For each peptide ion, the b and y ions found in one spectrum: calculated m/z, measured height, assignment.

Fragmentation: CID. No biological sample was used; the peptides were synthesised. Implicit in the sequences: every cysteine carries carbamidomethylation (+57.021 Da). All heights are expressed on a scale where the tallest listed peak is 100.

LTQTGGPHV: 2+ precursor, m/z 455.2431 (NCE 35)
m=215.139 h=46 "b2"
m=255.145 h=3 "y2"
m=343.198 h=8 "b3"
m=348.177 h=69 "y7++"
m=352.198 h=10 "y3"
m=396.704 h=13 "b8++"
m=398.701 h=29 "y8++"
m=409.219 h=25 "y4"
m=444.245 h=27 "b4"
m=466.241 h=60 "y5"
m=501.267 h=8 "b5"
m=558.288 h=2 "b6"
m=567.289 h=79 "y6"
m=695.347 h=100 "y7"
m=792.400 h=2 "b8"
m=796.395 h=13 "y8"

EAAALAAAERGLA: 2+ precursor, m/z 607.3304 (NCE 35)
m=260.160 h=2 "y3"
m=272.124 h=1 "b3"
m=343.161 h=2 "b4"
m=416.262 h=6 "y4"
m=456.245 h=9 "b5"
m=477.754 h=8 "b10++"
m=506.265 h=35 "b11++"
m=527.282 h=17 "b6"
m=542.809 h=1 "y12++"
m=545.304 h=10 "y5"
m=562.807 h=100 "b12++"
m=598.320 h=12 "b7"
m=616.341 h=13 "y6"
m=669.357 h=8 "b8"
m=687.378 h=16 "y7"
m=758.416 h=16 "y8"
m=798.399 h=6 "b9"
m=871.500 h=5 "y9"
m=942.537 h=2 "y10"
m=954.500 h=10 "b10"
m=1011.522 h=29 "b11"
m=1013.574 h=2 "y11"

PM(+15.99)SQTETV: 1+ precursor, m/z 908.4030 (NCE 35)
m=332.127 h=9 "b3"
m=348.177 h=1 "y3"
m=449.224 h=6 "y4"
m=460.186 h=58 "b4"
m=561.234 h=26 "b5"
m=577.283 h=6 "y5"
m=664.315 h=21 "y6"
m=690.276 h=100 "b6"
m=791.324 h=51 "b7"
m=811.350 h=3 "y7"

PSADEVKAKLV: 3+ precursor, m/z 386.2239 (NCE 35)
m=185.092 h=10 "b2"
m=256.129 h=3 "b3"
m=279.702 h=7 "y5++"
m=329.237 h=100 "y6++"
m=359.265 h=7 "y3"
m=364.185 h=1 "b7++"
m=371.156 h=27 "b4"
m=393.758 h=5 "y7++"
m=399.703 h=3 "b8++"
m=430.302 h=37 "y4"
m=451.271 h=10 "y8++"
m=486.790 h=62 "y9++"
m=500.199 h=37 "b5"
m=530.306 h=91 "y10++"
m=558.397 h=15 "y5"
m=599.267 h=17 "b6"
m=657.466 h=3 "y6"
m=727.362 h=4 "b7"
m=786.508 h=1 "y7"
m=798.399 h=2 "b8"
m=901.535 h=2 "y8"